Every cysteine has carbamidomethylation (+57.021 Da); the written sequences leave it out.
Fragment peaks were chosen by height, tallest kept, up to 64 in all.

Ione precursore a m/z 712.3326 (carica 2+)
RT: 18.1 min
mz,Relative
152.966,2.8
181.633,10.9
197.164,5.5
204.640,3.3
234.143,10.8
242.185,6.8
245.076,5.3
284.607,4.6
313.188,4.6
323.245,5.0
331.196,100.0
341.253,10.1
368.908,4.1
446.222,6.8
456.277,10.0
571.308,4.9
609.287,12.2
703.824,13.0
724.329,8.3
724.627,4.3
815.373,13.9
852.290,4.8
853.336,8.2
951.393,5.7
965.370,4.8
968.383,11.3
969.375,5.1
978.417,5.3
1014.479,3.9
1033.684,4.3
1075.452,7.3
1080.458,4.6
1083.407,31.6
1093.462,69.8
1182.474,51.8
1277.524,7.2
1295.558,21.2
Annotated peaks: y2 at 234.14, b2 at 242.19, int. DE at 245.08, y3-H2O at 313.19, b3-H2O at 323.25, y3 at 331.20, b3 at 341.25, y4 at 446.22, b4 at 456.28, b5 at 571.31, y5 at 609.29, b7 at 815.37, y8 at 968.38, b9-H2O at 1075.45, y9 at 1083.41, b9 at 1093.46, y10 at 1182.47, y11 at 1295.56
Best candidate: KLVDDEDYDPSK - 99%
Modifications: none
Chemical formula: C61H94N14O25
Calculated monoisotopic mass: 1422.6515 Da
Mass error: -0.6 ppm
Matched intensity: 78%
Protein: DNA topoisomerase 2 (TOP2, P06786)
Observed mass: 1422.651 Da

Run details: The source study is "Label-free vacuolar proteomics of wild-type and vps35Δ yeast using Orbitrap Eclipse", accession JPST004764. This sample is of Saccharomyces cerevisiae origin. Experimental condition: strain: BY4741; material: isolated vacuoles; genotype: vps35 deletion; time: stationary phase. The proteins underwent trypsin digestion. Instrument: Orbitrap Eclipse; fragmentation: HCD.